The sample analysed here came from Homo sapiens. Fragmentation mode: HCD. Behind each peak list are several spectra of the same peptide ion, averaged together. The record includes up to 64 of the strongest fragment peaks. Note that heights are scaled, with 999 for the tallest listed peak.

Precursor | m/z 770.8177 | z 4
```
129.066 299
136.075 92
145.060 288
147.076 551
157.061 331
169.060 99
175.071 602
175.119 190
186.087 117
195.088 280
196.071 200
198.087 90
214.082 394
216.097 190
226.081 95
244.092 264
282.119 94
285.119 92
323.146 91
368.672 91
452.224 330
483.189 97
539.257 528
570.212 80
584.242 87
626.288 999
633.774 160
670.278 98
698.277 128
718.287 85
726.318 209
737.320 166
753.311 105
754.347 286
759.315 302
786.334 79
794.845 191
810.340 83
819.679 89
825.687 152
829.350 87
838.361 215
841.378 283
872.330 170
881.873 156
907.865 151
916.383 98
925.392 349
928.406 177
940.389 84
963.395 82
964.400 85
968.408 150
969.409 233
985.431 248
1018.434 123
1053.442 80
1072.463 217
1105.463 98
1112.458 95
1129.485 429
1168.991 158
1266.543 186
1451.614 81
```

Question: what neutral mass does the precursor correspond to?
Neutral mass: 3079.242 Da; formula: (m/z − 1.00728) × 4.

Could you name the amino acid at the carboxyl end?
Arginine, R.

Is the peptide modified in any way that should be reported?
Yes, this peptide carries carbamidomethylation on C4.

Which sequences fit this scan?
SSSC[Carbamidomethyl]GQHGASSGQSSSHGQHGSGSSQSSGYGR, probability 99%

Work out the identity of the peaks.
mz,ion
175.119,y(1)
452.224,y(4)
539.257,y(5)
626.288,y(6)
754.347,y(7)
841.378,y(8)
928.406,y(9)
985.431,y(10)
1072.463,y(11)
1129.485,y(12)
1266.543,y(13)
633.774,y(13)++
1451.614,y(15)
726.318,y(15)++
794.845,y(16)++
838.361,y(17)++
881.873,y(18)++
925.392,y(19)++
1168.991,y(25)++
940.389,y(29)+++
175.071,b(2)
872.330,b(9)
907.865,b(19)++
718.287,b(23)+++
737.320,y(7)-NH3
368.672,y(7)-H2O++
968.408,y(10)-NH3
1112.458,y(12)-NH3
786.334,y(16)-NH3++
829.350,y(17)-H2O++
916.383,y(19)-H2O++
157.061,b(2)-H2O
244.092,b(3)-H2O
147.076,a(2)
129.066,GA internal
145.060,SG internal
186.087,GQ internal
195.088,HG internal
198.087,QS-H2O internal
216.097,QS internal
282.119,SHG internal
323.146,GQH internal
136.075,Y immonium

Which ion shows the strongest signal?
What appears at m/z 626.288 is y(6), namely the last 6 residues (SSGYGR), charge 1+.

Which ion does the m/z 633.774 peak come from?
Ion: y(13)++. m/z: 633.774. Corresponds to the last 13 residues (HGSGSSQSSGYGR), charge 2+.

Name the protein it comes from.
Hornerin (HRNR, Q86YZ3), residues 1086 to 1117.